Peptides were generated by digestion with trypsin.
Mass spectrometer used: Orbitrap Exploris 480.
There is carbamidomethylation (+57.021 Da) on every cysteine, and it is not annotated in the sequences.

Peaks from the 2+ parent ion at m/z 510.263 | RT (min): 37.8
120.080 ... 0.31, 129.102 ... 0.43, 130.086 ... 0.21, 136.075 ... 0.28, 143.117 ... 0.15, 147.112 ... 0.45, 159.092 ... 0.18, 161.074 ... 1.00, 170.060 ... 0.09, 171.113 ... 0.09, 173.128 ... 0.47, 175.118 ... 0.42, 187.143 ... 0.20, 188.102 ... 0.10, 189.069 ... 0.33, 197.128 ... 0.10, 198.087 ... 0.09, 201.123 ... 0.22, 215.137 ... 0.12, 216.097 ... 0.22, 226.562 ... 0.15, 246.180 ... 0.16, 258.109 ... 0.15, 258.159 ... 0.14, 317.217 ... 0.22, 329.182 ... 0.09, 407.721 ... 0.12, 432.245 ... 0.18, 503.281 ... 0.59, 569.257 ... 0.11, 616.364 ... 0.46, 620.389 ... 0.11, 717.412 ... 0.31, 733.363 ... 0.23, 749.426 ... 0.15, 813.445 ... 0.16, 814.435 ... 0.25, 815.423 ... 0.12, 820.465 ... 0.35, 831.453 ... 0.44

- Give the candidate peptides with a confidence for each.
  GMNTLADAVK (confidence 0.99)

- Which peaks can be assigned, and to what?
  m/z 129.10: y1-H2O+
m/z 130.09: y1-NH3+
m/z 143.12: internal AV-CO
m/z 147.11: y1+
m/z 161.07: a2+
m/z 171.11: internal AV
m/z 187.14: internal TL-CO
m/z 188.10: internal NT-CO
m/z 189.07: b2+
m/z 197.13: internal TL-H2O
m/z 198.09: internal NT-H2O
m/z 215.14: internal TL
m/z 216.10: internal NT
m/z 246.18: y2+
m/z 258.11: internal ADA
m/z 317.22: y3+
m/z 329.18: internal NTL
m/z 407.72: y8-NH3++
m/z 432.25: y4+
m/z 503.28: y5+
m/z 616.36: y6+
m/z 717.41: y7+
m/z 813.45: y8-H2O+
m/z 814.44: y8-NH3+
m/z 831.45: y8+

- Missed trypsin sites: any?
  No, none.

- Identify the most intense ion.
  It is a2+ at m/z 161.074: the first 2 residues (GM), charge 1+, minus CO.

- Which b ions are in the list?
  b2.